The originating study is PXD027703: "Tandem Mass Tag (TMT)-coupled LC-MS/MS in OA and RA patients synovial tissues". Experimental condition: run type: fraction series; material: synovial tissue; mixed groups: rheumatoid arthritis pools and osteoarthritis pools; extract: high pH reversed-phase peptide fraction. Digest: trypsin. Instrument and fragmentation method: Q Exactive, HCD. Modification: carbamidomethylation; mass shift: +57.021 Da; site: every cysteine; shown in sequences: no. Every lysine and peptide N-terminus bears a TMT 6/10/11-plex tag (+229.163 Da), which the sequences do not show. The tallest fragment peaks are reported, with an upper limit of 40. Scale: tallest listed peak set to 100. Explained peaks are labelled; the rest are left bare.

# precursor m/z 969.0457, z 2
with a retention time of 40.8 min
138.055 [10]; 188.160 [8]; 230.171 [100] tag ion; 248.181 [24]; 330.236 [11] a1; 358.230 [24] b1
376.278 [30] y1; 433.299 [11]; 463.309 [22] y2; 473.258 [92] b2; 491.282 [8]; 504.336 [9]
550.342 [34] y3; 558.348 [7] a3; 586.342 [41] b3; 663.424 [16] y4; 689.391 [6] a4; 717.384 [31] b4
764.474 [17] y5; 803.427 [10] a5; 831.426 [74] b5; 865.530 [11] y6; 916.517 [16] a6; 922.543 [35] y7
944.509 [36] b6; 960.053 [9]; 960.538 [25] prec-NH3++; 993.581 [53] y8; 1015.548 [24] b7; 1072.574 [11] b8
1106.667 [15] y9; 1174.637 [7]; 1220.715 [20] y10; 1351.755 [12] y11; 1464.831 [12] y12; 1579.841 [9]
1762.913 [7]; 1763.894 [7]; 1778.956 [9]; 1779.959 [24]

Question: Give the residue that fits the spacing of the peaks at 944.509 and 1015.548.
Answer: Taking the difference yields 71.039, in agreement with alanine (A), residue mass 71.037.

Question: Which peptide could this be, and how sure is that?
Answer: QDLMNIAGTTLSSK
Probability correct: 99%

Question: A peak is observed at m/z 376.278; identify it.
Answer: m/z 376.278 is assigned as y1, that is, the last residue (K), charge 1+.

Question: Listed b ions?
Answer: b1, b2, b3, b4, b5, b6, b7 and b8.

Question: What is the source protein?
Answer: T-complex protein 1 subunit beta (CCT2, P78371), residues 157 to 170.